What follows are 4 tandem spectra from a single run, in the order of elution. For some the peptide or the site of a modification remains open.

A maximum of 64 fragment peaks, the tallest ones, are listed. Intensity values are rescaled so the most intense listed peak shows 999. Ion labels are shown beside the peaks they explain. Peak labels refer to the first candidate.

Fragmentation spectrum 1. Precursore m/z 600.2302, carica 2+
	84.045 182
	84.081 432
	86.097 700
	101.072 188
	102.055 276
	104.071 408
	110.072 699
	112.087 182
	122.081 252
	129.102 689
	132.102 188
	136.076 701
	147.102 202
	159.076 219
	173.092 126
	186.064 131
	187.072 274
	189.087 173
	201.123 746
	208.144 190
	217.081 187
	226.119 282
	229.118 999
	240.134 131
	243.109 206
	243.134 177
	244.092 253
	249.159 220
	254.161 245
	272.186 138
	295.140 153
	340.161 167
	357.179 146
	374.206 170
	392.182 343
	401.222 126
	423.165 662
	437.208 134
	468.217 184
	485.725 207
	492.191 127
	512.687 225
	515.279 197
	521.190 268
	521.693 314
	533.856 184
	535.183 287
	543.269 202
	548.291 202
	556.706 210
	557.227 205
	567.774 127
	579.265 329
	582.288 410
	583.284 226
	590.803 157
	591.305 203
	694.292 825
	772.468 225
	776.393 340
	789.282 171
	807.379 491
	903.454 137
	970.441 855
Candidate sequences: none found

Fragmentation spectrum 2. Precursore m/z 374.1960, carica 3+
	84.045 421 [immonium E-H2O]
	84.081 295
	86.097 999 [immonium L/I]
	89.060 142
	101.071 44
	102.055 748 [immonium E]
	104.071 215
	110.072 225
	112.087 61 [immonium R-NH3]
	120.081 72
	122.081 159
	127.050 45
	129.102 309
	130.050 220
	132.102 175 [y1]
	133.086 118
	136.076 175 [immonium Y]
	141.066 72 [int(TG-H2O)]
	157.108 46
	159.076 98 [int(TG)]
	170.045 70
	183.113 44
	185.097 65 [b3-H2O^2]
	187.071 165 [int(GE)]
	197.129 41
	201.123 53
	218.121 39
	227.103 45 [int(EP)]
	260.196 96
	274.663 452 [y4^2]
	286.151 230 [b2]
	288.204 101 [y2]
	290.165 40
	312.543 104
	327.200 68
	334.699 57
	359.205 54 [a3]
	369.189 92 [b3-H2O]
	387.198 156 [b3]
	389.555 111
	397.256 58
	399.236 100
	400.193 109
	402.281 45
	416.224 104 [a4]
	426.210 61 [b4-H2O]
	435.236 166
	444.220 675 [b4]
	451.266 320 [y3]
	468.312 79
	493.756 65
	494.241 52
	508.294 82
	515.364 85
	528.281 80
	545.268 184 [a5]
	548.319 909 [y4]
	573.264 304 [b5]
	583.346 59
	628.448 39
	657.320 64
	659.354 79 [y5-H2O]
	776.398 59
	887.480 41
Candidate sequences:
* RETGEPYRL (confidence 0.99)

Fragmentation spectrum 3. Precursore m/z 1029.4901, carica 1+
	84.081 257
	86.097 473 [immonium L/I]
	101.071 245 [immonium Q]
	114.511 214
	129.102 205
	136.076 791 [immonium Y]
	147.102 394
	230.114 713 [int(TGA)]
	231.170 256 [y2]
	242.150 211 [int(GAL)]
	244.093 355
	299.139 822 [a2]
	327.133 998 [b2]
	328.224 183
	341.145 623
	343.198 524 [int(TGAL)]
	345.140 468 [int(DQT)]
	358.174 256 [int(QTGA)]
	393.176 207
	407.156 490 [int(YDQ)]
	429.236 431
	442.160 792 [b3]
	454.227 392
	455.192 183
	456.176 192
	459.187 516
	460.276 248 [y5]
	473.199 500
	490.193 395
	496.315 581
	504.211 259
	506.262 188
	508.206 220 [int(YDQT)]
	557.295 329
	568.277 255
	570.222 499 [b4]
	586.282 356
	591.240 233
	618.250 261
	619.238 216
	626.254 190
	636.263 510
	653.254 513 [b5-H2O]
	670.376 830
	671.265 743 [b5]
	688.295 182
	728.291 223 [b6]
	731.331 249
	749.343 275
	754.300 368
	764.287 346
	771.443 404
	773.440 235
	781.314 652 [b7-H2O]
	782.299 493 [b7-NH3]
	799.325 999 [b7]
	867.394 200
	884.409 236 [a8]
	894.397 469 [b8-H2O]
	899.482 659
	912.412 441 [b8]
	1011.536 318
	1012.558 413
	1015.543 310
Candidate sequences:
* YYDQTGALV (confidence 0.95)

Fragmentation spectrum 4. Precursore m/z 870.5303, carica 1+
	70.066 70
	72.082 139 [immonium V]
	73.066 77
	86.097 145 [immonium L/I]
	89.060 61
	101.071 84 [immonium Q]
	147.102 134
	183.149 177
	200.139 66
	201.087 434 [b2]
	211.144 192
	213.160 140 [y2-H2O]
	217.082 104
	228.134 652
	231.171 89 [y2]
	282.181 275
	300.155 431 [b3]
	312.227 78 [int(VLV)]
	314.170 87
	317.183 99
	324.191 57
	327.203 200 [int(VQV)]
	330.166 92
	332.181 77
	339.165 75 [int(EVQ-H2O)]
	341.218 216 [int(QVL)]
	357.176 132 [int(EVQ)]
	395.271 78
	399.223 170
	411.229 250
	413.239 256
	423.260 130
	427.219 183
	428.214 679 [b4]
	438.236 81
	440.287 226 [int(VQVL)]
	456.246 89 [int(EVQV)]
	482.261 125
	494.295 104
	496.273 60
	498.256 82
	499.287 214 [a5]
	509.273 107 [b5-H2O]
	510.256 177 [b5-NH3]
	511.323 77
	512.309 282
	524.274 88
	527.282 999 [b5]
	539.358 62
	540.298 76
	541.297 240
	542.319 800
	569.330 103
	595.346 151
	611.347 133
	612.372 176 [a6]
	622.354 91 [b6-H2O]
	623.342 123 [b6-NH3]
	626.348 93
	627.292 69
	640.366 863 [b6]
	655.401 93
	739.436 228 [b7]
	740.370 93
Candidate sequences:
* AEVQVLVL (confidence 0.90)

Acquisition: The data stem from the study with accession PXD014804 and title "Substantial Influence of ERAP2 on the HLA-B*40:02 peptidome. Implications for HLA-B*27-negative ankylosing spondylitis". organism=Homo sapiens. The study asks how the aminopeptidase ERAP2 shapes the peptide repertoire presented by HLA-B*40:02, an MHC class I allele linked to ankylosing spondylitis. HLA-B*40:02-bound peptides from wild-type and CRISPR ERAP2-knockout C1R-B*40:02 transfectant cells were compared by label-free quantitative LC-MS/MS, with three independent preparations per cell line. Sample details: strain: HMy2.C1R transfected with HLA-B*40:02; material: B lymphoblastoid cells; extract: HLA class I-bound peptides (W6/32 immunoaffinity, acid elution). The spectra come from peptides that were not subjected to protease digestion. Instrument and fragmentation method: Q Exactive, HCD.